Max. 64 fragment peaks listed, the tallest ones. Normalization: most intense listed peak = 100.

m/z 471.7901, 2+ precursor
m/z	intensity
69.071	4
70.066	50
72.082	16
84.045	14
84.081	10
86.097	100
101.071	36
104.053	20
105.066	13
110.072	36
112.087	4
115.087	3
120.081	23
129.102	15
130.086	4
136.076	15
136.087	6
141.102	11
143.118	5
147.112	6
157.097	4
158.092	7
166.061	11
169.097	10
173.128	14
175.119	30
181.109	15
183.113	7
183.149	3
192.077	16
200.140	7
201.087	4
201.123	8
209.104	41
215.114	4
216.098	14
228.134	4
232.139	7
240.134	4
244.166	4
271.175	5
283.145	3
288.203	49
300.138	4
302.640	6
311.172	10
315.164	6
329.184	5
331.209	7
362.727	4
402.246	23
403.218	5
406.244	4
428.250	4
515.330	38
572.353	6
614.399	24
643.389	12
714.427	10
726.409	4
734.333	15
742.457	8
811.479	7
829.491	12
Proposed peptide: ISQVIAVGR
ID confidence: confident, 99%
Formula: C41H75N13O12; Calculated monoisotopic mass: 941.5658 Da; Precursor mass error: -0.2 ppm; Intensity explained: 45%; Bond coverage: 8 of 8; Protein match: Spectrin beta chain (EmuJ_000849000, A0A068YF82); Residues: 1216-1224; Organism: Echinococcus multilocularis; Neutral mass: 941.566 Da; Residues whose order the peaks leave open: none
Assignments: 86.097 is imm(L/I); 515.330 is y5; 101.071 is imm(Q); 175.119 is y1; 614.399 is y6; 402.246 is y4; 72.082 is imm(V); 173.128 is a2; 84.045 is imm(Q-NH3); 829.491 is y8; 311.172 is b3-H2O; 742.457 is y7; 201.123 is b2; 232.139 is y2; 183.113 is b2-H2O; 811.479 is y8-H2O; 158.092 is y1-NH3; 331.209 is y3; 315.164 is int SQV; 329.184 is b3; 228.134 is int AVG; 112.087 is imm(R-NH3); 428.250 is b4; 406.244 is y8-H2O(2+); 215.114 is y2-NH3

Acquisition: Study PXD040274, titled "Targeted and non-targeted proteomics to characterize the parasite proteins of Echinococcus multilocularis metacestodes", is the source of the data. The sample was taken from Echinococcus multilocularis. Conditions of this sample: material: metacestode vesicle tissue; method: nanoLC C18, Q Exactive, data-dependent label-free. Protease: trypsin. Precursors were fragmented using HCD.